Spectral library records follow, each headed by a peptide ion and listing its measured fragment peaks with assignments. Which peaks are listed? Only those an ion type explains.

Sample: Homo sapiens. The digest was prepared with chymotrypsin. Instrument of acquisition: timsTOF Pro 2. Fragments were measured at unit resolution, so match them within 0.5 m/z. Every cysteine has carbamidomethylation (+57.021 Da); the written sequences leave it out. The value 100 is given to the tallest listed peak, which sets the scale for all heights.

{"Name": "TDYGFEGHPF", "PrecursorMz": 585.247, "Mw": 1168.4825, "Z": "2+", "masses": [263.2, 380.2, 437.2, 439.3, 457.2, 477.2, 556.3, 733.3, 734.3, 790.4, 953.4, 954.4, 1068.4], "heights": [25, 11, 14, 7, 10, 13, 7, 25, 7, 100, 67, 13, 6], "ion": ["y2", "b3", "b4", "y4-H2O", "y4", "y8^2", "a5", "y6", "y6 iso1", "y7", "y8", "y8 iso1", "y9"]}
ID confidence: almost certain, 99%